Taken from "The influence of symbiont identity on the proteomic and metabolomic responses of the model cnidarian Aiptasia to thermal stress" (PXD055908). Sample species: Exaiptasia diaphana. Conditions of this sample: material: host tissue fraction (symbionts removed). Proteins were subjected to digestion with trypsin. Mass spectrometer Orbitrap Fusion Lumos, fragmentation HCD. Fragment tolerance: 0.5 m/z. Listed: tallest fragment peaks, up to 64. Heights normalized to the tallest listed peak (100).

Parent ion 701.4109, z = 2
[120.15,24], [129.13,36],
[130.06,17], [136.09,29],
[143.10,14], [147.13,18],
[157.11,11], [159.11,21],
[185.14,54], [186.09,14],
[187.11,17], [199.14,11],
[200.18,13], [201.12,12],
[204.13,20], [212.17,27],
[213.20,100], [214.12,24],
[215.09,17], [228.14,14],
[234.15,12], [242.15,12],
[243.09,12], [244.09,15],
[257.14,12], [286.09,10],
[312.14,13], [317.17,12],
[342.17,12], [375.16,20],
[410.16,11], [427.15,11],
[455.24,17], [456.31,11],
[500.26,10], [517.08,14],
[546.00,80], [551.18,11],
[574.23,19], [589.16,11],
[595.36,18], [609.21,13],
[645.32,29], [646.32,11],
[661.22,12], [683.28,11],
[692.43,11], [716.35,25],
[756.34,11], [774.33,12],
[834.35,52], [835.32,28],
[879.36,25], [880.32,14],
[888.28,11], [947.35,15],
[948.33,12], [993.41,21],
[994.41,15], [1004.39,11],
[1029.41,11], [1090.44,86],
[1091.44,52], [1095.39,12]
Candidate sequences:
#1 VLVPNYAAGSIIGK, 99%
Calculated monoisotopic mass: 1400.8028 Da | Cleavages seen: 11 of 13 | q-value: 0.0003 | Source protein: K Homology domain-containing protein (A0A913X0I8) | Species: Exaiptasia diaphana | Measured neutral mass: 1400.807 Da | Stretches of unproven order: V1-L2, S10-I11
Explained peaks:
[120.15,24] n/a, [129.13,36] y1-H2O,
[130.06,17] n/a, [136.09,29] Imm-Y,
[143.10,14] n/a, [147.13,18] y1,
[157.11,11] n/a, [159.11,21] n/a,
[185.14,54] a2, [186.09,14] n/a,
[187.11,17] y2-NH3, [199.14,11] n/a,
[200.18,13] n/a, [201.12,12] n/a,
[204.13,20] y2, [212.17,27] n/a,
[213.20,100] b2, [214.12,24] n/a,
[215.09,17] n/a, [228.14,14] n/a,
[234.15,12] n/a, [242.15,12] n/a,
[243.09,12] n/a, [244.09,15] n/a,
[257.14,12] n/a, [286.09,10] n/a,
[312.14,13] b3, [317.17,12] y3,
[342.17,12] n/a, [375.16,20] n/a,
[410.16,11] n/a, [427.15,11] n/a,
[455.24,17] n/a, [456.31,11] n/a,
[500.26,10] y5-NH3, [517.08,14] y5,
[546.00,80] y11++, [551.18,11] n/a,
[574.23,19] y6, [589.16,11] n/a,
[595.36,18] y12++, [609.21,13] n/a,
[645.32,29] y7, [646.32,11] y7 M+1,
[661.22,12] n/a, [683.28,11] n/a,
[692.43,11] precursor-H2O++, [716.35,25] y8,
[756.34,11] n/a, [774.33,12] n/a,
[834.35,52] n/a, [835.32,28] n/a,
[879.36,25] y9, [880.32,14] y9 M+1,
[888.28,11] n/a, [947.35,15] n/a,
[948.33,12] n/a, [993.41,21] y10,
[994.41,15] y10 M+1, [1004.39,11] n/a,
[1029.41,11] n/a, [1090.44,86] y11,
[1091.44,52] y11 M+1, [1095.39,12] n/a